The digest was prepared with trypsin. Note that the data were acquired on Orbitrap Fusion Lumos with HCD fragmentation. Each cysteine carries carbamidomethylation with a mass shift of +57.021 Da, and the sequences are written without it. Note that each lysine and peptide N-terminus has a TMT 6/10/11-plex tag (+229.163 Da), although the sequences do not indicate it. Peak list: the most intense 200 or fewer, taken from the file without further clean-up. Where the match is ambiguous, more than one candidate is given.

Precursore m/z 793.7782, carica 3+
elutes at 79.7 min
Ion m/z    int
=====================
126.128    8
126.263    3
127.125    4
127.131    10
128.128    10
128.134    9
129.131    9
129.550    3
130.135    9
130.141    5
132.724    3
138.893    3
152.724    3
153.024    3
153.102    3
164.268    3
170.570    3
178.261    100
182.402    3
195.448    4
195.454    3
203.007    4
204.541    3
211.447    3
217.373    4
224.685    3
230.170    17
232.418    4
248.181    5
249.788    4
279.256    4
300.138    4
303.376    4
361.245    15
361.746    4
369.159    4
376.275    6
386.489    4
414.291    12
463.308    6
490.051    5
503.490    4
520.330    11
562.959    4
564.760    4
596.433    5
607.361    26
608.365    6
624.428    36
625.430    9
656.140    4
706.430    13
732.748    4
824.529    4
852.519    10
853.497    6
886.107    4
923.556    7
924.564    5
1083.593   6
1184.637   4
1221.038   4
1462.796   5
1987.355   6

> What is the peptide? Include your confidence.
* ALPLPMACTLTQFVSGSK (confidence 0.99)

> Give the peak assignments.
| m/z | ion |
|---|---|
| 624.43 | b4 |
| 607.36 | y4 |
| 230.17 | cleaved tag |
| 706.43 | y5 |
| 414.29 | b2 |
| 520.33 | y3 |
| 127.13 | reporter |
| 852.52 | b6 |
| 128.13 | reporter |
| 625.43 | b4 M+1 |
| 129.13 | reporter |
| 130.14 | reporter |
| 128.13 | reporter |
| 126.13 | reporter |
| 923.56 | b7 |
| 376.28 | y1 |
| 463.31 | y2 |
| 853.50 | y6 |
| 1083.59 | b8 |
| 608.37 | y4 M+1 |
| 596.43 | a4 |
| 130.14 | reporter |
| 924.56 | b7 M+1 |
| 1184.64 | b9 |
| 824.53 | a6 |
| 300.14 | internal-PMA |
| 127.13 | reporter |